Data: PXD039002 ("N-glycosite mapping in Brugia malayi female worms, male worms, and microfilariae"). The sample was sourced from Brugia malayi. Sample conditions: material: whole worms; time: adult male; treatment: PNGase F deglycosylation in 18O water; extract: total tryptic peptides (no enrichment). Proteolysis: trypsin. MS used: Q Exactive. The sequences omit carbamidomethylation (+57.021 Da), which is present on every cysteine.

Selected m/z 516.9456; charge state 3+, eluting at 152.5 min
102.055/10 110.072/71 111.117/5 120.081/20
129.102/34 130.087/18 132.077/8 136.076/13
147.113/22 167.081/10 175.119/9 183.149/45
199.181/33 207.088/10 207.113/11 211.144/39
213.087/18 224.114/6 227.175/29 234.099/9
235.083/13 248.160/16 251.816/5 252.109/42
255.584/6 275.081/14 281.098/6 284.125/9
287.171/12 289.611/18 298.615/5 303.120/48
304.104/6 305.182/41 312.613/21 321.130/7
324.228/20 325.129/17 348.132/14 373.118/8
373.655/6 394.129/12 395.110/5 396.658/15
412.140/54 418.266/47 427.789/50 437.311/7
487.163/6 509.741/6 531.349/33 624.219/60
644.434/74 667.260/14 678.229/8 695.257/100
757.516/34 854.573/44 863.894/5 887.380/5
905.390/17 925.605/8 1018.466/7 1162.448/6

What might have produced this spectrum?
HNCPDAPILLIGTK
Chance of being right: 0.99

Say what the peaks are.
Imm-H	110.07
y(1)-18	129.10
y(1)-17	130.09
y(1)	147.11
int(PI-28)	183.15
int(IL-28)	199.18
int(PI)	211.14
int(PD)	213.09
a(2)	224.11
int(IL)	227.18
b(2)-18	234.10
b(2)-17	235.08
y(2)	248.16
b(2)	252.11
int(NC)	275.08
int(PDA)	284.13
y(3)-18	287.17
y(3)	305.18
b(5)^2+	312.61
int(PIL)	324.23
b(6)^2+	348.13
int(CPD)	373.12
b(3)-18	394.13
b(3)-17	395.11
b(7)^2+	396.66
b(3)	412.14
y(4)	418.27
y(8)^2+	427.79
int(PILL)	437.31
int(NCPD)	487.16
b(9)^2+	509.74
y(5)	531.35
b(5)	624.22
y(6)	644.43
a(6)	667.26
b(6)-17	678.23
b(6)	695.26
y(7)	757.52
y(8)	854.57
b(8)-18	887.38
b(8)	905.39
y(9)	925.61

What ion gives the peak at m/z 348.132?
The signal at m/z 348.132 corresponds to b(6)^2+, namely the first 6 residues (HNCPDA), charge 2+.